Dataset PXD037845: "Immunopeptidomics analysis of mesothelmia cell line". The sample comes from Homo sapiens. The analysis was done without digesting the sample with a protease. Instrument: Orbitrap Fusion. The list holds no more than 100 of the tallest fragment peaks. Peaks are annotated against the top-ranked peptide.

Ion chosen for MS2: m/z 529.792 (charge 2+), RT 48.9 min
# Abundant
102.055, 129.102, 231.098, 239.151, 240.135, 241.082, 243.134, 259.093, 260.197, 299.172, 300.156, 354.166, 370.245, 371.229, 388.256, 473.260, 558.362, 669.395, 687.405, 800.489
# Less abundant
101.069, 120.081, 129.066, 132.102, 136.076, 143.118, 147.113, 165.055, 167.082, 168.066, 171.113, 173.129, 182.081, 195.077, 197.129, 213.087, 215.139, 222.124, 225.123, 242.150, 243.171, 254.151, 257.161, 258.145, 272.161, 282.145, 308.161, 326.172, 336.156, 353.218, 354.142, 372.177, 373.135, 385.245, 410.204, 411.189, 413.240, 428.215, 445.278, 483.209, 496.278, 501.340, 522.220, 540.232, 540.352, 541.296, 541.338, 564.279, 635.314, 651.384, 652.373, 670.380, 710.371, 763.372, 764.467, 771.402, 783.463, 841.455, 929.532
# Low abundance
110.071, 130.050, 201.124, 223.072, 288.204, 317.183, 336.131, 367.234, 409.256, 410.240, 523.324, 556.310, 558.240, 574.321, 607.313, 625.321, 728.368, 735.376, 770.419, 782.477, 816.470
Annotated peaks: {"132.102": "y1 +L", "260.197": "y2 +K", "388.256": "y3 +Q", "501.340": "y4 +I", "558.362": "y5 +G", "687.405": "y6 +E", "800.489": "y7 +L", "929.532": "y8 +E", "259.093": "b2 +EE", "372.177": "b3 +L", "558.240": "b5 +EG", "243.171": "y2-NH3", "370.245": "y3-H2O", "371.229": "y3-NH3", "541.338": "y5-NH3", "669.395": "y6-H2O", "670.380": "y6-NH3", "782.477": "y7-H2O", "783.463": "y7-NH3", "241.082": "b2-H2O", "354.166": "b3-H2O", "483.209": "b4-H2O", "540.232": "b5-H2O", "102.055": "a1", "231.098": "a2", "143.118": "internal-GI-CO", "171.113": "internal-GI", "215.139": "internal-EL-CO", "225.123": "internal-EL-H2O", "242.150": "internal-IQ", "243.134": "internal-EL", "257.161": "internal-QK", "282.145": "internal-LEG-H2O", "299.172": "internal-GIQ", "300.156": "internal-LEG", "413.240": "internal-LEGI", "428.215": "internal-EGIQ"}
Hits: {"EELEGIQKL": "99%"}
Formula: C46H79N11O17; Calculated mass: 1057.5655 Da; Intensity explained: 59%; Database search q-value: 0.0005; Source protein: Scavenger receptor class A member 3 (SCARA3, Q6AZY7); Taxon: Homo sapiens; Residues the ladder does not order: none
Likely also present: SEHPLAQLY (2+, m/z 529.27): y1 182.081, b3 354.142, b5 564.279, b6 635.314, b7 763.372, y7 841.455